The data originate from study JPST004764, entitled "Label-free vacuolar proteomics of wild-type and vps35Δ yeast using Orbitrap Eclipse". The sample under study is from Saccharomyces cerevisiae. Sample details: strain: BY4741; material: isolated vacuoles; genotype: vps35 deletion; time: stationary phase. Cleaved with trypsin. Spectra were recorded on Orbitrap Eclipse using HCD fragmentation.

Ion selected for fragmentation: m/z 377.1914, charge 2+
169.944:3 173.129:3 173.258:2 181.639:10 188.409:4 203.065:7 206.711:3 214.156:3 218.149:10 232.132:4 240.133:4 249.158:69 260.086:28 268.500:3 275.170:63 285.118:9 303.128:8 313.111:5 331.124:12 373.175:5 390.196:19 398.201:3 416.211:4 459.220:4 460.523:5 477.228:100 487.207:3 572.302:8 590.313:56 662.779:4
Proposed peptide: YLSDGAK
Certainty: 0.99
Not ruled out: none found
Modified residues: none; Formula: C33H52N8O12; Theoretical neutral mass: 752.3705 Da; Mass error: -2.9 ppm; Matched intensity: 81%; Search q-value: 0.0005
Identified fragments: internal SD (203.07) | y2 (218.15) | a2 (249.16) | internal SDG (260.09) | y3 (275.17) | internal SDGA (331.12) | y4 (390.20) | y5-H2O (459.22) | y5 (477.23) | y6-H2O (572.30) | y6 (590.31)